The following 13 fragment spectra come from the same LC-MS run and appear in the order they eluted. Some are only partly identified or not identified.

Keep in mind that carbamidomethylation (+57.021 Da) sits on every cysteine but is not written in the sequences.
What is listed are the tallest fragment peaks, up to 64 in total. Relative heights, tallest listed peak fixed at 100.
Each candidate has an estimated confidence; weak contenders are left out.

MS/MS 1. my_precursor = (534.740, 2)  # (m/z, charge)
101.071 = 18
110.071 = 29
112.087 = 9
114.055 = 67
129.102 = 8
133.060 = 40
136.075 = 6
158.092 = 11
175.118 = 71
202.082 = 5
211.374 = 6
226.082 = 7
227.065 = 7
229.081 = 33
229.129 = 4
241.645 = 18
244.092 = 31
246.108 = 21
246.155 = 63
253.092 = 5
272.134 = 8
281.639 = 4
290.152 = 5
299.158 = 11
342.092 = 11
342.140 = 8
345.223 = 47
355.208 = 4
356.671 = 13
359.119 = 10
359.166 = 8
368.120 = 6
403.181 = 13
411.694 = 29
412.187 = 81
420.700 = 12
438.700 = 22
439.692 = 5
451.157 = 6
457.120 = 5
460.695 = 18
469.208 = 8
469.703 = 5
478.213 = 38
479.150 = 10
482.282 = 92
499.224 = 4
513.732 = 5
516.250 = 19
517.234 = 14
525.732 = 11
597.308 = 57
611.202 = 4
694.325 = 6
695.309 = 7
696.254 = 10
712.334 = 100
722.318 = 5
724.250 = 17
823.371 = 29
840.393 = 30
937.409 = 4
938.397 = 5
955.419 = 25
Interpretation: unidentified

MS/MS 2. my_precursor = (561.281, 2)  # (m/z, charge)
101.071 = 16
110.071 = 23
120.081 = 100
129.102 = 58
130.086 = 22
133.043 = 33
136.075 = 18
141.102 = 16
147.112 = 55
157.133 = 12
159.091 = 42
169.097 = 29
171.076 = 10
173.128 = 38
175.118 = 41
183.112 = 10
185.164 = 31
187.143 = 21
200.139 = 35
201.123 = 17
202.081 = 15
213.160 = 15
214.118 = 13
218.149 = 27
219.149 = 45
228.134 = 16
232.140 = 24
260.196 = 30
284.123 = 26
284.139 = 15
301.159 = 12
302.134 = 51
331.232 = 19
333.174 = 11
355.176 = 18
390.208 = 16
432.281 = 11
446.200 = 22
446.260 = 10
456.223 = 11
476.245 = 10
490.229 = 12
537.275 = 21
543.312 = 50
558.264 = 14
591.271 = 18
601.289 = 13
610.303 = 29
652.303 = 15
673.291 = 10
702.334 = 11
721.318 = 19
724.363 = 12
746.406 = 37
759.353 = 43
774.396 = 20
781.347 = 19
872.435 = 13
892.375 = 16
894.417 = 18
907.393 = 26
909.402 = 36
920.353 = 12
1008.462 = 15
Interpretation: IVQEDFSAGR
Est. probability: 98%
Elemental formula: C48H76N14O17; Bonds covered: 8 of 9
Ions assigned:
mz,ion
101.071,imm(Q)
120.081,imm(F)
175.118,y1
185.164,a2
213.160,b2
232.140,y2
390.208,y4
446.200,y8-H2O 2+
537.275,y5
652.303,y6
781.347,y7
892.375,y8-NH3
909.402,y8
1008.462,y9

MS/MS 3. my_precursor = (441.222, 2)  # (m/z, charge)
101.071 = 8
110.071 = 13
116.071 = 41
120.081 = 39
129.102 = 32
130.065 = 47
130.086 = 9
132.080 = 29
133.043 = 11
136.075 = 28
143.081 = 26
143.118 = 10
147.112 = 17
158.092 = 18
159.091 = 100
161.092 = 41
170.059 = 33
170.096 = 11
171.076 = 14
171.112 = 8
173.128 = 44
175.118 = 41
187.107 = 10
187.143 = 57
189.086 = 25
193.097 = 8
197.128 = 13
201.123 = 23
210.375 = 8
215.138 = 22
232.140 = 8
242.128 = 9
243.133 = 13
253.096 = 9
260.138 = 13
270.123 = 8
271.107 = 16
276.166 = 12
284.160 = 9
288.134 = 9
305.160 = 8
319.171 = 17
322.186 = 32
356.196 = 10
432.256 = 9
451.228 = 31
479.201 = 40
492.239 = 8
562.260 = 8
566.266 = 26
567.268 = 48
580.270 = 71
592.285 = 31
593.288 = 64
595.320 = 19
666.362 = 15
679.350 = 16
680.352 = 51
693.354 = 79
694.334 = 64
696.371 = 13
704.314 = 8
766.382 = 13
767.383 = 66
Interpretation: STLEEFR
Est. probability: 90%
Elemental formula: C38H60N10O14; Bonds covered: 5 of 6
Ions assigned:
mz,ion
120.081,imm(F)
158.092,y1-NH3
161.092,a2
171.076,b2-H2O
175.118,y1
189.086,b2
284.160,b3-H2O
305.160,y2-NH3
322.186,y2
451.228,y3
562.260,y4-H2O
580.270,y4
693.354,y5

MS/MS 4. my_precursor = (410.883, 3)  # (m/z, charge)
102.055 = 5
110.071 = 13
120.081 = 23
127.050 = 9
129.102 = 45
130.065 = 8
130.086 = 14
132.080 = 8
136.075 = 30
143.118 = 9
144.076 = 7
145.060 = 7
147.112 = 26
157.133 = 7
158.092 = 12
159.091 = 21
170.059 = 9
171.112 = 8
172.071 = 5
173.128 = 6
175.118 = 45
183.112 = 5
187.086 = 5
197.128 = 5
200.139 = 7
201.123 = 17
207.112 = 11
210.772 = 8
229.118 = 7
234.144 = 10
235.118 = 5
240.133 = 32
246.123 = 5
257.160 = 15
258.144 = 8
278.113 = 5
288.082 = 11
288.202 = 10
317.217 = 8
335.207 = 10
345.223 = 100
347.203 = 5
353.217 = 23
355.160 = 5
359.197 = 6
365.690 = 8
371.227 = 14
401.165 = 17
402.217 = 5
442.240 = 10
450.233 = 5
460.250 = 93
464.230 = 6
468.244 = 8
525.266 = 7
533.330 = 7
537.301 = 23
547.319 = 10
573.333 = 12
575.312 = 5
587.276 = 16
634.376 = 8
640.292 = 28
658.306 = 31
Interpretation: KTPEDSISPTR
Est. probability: 65%
Could also be: something unlisted (35%)
Ions assigned:
mz,ion
102.055,imm(E)
158.092,y1-NH3
175.118,y1
442.240,y4-H2O
460.250,y4
573.333,y5
640.292,b6-H2O
658.306,b6

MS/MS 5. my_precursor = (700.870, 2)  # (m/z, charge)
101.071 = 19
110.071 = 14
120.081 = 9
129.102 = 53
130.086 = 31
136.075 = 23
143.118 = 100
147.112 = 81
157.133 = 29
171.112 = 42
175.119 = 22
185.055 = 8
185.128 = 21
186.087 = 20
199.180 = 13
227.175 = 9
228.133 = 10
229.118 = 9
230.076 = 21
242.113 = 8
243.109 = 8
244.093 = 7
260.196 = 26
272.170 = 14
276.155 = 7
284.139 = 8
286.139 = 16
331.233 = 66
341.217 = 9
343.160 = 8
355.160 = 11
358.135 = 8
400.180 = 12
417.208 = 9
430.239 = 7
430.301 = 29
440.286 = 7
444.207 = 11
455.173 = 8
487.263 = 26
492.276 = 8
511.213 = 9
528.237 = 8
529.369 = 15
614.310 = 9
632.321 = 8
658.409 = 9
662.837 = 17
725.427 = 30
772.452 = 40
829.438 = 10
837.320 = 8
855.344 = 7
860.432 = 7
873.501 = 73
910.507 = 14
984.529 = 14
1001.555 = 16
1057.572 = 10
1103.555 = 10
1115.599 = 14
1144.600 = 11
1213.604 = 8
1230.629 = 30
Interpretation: GQASFGQPVVSAPR
Est. probability: 90%
Elemental formula: C61H97N19O19; Bonds covered: 8 of 13
Ions assigned:
mz,ion
101.071,imm(Q)
120.081,imm(F)
175.119,y1
186.087,b2
272.170,y2
430.239,y4
725.427,y7
910.507,y9
1057.572,y10
1144.600,y11

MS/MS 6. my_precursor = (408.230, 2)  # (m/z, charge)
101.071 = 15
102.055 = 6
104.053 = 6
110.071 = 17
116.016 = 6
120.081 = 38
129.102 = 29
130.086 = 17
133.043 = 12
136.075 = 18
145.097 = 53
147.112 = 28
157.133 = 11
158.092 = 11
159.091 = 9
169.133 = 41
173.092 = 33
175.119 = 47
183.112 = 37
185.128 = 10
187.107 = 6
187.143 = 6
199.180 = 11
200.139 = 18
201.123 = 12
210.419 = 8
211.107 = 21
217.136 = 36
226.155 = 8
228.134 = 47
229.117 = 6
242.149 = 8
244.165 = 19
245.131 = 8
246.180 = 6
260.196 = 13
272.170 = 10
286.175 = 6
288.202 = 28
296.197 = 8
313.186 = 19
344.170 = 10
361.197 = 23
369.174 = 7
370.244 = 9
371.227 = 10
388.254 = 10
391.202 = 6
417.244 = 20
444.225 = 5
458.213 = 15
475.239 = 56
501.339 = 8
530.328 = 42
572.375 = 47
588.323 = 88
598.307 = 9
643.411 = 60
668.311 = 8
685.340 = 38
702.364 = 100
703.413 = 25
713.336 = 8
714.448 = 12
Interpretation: LNICPAK
Est. probability: 75%
Could also be: something unlisted (25%)
Ions assigned:
mz,ion
129.102,y1-H2O
130.086,y1-NH3
133.043,imm(C(cam))
147.112,y1
200.139,a2
201.123,y2-NH3
211.107,b2-NH3
228.134,b2
458.213,y4-NH3
475.239,y4
588.323,y5
598.307,b5
685.340,y6-NH3
702.364,y6

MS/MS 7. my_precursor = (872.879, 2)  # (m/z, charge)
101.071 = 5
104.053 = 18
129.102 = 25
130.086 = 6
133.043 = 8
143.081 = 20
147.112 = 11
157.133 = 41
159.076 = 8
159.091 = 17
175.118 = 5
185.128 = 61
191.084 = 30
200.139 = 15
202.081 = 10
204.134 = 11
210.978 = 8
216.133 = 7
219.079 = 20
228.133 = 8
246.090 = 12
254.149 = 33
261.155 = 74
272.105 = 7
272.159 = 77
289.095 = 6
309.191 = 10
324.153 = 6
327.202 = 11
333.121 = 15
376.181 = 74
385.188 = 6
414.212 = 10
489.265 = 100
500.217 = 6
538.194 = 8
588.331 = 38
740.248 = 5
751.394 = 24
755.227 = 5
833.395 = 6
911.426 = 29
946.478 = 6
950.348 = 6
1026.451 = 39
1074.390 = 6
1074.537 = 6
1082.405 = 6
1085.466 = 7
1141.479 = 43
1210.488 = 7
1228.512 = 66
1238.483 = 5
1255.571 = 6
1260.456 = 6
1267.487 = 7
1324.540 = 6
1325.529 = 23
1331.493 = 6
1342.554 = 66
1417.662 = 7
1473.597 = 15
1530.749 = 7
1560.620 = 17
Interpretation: unassigned

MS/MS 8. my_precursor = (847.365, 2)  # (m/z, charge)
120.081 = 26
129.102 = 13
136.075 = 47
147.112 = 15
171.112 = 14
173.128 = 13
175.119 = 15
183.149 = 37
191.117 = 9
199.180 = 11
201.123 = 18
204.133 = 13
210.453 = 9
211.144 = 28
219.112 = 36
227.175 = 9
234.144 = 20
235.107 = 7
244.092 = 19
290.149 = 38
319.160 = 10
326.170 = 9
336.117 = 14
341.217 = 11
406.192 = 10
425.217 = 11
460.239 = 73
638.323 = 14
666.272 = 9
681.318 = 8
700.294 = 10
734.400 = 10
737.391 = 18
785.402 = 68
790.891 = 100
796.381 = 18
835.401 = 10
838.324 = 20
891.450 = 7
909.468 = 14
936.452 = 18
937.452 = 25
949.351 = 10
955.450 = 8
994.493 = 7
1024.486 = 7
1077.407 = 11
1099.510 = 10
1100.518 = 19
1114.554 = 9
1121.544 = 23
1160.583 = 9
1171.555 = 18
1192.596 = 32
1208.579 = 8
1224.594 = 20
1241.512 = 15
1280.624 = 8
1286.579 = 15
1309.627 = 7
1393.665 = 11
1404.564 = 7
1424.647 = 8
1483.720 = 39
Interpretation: unassigned

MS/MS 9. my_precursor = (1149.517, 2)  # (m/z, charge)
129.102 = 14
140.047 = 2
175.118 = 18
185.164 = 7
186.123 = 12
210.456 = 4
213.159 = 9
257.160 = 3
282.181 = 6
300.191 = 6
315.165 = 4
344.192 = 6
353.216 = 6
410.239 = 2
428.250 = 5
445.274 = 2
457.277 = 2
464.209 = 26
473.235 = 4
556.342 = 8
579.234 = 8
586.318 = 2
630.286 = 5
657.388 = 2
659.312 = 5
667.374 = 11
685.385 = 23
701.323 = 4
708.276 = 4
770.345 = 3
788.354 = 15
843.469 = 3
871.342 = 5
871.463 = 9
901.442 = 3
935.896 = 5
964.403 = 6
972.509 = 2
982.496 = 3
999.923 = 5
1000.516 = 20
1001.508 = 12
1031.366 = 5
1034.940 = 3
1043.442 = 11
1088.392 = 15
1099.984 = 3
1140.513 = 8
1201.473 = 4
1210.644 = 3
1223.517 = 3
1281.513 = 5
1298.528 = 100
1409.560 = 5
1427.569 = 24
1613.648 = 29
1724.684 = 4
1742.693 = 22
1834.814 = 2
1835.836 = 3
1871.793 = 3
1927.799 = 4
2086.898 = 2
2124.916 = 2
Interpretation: unidentified

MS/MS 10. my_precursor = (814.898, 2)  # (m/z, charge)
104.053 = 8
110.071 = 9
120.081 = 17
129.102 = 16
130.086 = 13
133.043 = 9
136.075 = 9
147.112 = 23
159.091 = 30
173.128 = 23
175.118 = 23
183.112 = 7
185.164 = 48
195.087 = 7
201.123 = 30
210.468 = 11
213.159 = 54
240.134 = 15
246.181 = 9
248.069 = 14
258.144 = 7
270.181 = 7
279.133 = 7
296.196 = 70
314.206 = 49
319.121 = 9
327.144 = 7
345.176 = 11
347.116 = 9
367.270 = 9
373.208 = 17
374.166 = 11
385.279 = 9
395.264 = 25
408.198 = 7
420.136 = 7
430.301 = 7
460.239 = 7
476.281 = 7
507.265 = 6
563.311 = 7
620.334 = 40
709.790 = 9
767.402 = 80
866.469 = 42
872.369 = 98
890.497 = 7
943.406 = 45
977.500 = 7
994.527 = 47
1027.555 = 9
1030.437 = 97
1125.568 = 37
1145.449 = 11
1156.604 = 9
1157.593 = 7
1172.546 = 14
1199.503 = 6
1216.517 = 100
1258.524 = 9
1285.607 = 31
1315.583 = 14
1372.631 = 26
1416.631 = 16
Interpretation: unidentified

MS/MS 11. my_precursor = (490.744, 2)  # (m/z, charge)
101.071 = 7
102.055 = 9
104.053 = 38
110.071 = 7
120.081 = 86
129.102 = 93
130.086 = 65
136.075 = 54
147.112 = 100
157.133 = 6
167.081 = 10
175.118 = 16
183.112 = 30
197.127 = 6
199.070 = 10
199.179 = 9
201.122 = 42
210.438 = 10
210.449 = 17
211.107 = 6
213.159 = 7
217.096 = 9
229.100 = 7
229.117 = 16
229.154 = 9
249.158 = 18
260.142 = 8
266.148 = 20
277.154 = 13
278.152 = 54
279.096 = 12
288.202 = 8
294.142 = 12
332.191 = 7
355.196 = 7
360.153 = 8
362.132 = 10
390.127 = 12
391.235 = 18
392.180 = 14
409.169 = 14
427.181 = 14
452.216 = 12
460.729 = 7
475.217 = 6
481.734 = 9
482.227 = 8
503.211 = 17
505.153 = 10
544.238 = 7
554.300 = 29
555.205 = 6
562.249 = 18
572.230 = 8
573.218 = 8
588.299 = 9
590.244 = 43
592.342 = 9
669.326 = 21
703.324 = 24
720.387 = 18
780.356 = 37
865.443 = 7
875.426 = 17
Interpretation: DLMLETMK
Est. probability: 65%
Could also be: something unlisted (35%)
Ions assigned:
mz,ion
102.055,imm(E)
104.053,imm(M)
129.102,y1-H2O
130.086,y1-NH3
147.112,y1
201.122,a2
211.107,b2-H2O
229.117,b2
260.142,y2-H2O
278.152,y2
360.153,b3
475.217,MLET internal
481.734,p-H2O 2+
482.227,p-NH3 2+
703.324,b6
865.443,y7

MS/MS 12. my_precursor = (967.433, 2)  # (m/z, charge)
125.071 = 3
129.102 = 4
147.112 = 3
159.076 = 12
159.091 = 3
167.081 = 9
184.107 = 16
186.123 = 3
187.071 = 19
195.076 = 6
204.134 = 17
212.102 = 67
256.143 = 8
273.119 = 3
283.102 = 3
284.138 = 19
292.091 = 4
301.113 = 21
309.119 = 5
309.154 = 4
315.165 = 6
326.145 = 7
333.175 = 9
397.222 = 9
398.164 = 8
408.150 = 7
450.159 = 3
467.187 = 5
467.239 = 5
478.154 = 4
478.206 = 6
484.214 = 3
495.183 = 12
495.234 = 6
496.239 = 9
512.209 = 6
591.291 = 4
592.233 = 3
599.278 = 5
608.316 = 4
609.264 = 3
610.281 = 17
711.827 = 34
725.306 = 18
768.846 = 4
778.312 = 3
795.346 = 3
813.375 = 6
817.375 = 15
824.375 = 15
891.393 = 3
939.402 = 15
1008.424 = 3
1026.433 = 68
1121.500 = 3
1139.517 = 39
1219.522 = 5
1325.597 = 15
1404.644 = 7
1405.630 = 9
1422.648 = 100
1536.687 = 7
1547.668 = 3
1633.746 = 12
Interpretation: not identified

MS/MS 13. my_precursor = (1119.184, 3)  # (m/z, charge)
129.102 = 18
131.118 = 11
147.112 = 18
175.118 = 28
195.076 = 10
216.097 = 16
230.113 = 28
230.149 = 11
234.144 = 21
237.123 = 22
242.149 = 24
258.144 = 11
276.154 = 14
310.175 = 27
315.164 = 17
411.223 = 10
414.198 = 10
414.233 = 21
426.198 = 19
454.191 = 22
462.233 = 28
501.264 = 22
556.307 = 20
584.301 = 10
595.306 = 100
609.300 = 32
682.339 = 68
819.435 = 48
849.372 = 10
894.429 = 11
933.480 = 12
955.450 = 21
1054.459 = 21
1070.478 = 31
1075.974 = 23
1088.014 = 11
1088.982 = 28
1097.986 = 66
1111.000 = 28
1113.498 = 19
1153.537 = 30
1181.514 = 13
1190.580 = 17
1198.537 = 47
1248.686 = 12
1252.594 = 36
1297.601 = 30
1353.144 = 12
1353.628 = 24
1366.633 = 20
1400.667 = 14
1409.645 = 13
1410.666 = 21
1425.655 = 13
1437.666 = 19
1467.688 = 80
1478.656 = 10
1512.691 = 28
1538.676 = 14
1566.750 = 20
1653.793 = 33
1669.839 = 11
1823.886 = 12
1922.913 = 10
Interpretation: no reliable match

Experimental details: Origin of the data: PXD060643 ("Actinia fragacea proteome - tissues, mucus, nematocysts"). The sample material stems from Actinia fragacea. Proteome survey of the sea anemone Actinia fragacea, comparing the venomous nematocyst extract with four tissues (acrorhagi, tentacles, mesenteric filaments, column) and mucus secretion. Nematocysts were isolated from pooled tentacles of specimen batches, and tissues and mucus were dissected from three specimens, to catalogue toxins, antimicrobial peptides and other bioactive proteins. The sample: material: nematocysts; extract: SDT buffer protein extract, trypsin digest. Digested with trypsin. Measured on Q Exactive HF.